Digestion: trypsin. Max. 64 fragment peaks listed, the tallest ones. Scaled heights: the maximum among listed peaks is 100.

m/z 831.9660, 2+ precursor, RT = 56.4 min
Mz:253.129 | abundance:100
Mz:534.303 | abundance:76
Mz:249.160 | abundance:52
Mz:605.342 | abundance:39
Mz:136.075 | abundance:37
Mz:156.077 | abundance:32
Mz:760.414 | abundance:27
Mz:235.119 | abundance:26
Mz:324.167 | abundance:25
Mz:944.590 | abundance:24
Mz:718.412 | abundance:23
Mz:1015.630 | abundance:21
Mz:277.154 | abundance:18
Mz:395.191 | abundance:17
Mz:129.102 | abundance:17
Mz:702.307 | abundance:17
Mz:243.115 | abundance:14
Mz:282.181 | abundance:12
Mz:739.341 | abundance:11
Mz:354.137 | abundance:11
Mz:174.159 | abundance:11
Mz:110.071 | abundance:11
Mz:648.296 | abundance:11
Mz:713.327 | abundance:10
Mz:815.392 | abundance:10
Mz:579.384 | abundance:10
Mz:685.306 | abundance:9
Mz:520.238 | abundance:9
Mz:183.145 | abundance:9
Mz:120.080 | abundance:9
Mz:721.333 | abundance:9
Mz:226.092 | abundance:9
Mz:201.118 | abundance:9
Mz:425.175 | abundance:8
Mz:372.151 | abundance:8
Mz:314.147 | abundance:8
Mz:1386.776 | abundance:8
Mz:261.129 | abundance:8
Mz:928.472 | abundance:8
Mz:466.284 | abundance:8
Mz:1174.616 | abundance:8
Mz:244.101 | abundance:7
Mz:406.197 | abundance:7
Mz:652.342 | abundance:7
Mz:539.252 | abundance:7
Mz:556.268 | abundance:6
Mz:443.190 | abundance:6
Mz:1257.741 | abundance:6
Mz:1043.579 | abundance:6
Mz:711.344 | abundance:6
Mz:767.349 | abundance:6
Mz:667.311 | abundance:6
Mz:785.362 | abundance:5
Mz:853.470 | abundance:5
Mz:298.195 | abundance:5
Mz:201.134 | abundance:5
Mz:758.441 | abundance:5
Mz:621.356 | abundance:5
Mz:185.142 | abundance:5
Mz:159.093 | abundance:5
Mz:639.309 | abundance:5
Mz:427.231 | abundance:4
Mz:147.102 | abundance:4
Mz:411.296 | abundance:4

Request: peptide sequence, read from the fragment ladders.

Precursor m/z 831.9660, charge 2+, neutral mass 1661.917 Da.

y ladder from the C-terminus, baseline water + proton = 19.018:
y1 156.077: +137.059 = H
y2 253.129: +97.052 = P
y3 324.167: +71.038 = A
y5 534.303: +210.136 = a gap that may be L/I + P (this step gives no order)
y6 605.342: +71.039 = A
y 944.590: +339.248 = a gap, left open
y 1015.630: +71.040 = A
y 1257.741: +242.111 = a gap that may be E + L/I, or N + Q (this step gives no order)
y 1386.776: +129.035 = E
Delta (MH+ - last y): 276.15 = a gap that may be L/I + Y (this step gives no order)

b ladder, read from the N-terminal end, beginning with a proton (1.007):
b2 277.154: +276.147 = a gap that may be L/I + Y (this step gives no order)
b3 406.197: +129.043 = E
b4 520.238: +114.041 = N
b5 648.296: +128.058 = Q

These singly charged ions give only part of the sequence: {276.147}ENQA{339.248}A{210.136}APH.

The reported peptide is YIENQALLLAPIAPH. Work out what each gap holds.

YI weighs 276.147, for the gap of 276.147.
LLL weighs 339.252, for the gap of 339.248.
PI weighs 210.137, for the gap of 210.136.
The peptide's calculated mass is 1661.914 Da.

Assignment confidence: 0.99
Peak identities:
ion	m/z
y1+	156.077
y2+	253.129
y3+	324.167
y5+	534.303
y6+	605.342
y9+	944.590
y10+	1015.630
y12+	1257.741
y13+	1386.776
b2+	277.154
b3+	406.197
b4+	520.238
b5+	648.296
y2-H2O+	235.119
b6-NH3+	702.307
b7-NH3+	815.392
b8-NH3+	928.472
a2+	249.160
internal LAP	282.181
internal NQA	314.147
internal ENQ	372.151
internal ALLL	411.296
internal NQAL	427.231
internal ENQA	443.190
immonium H	110.071
immonium Y	136.075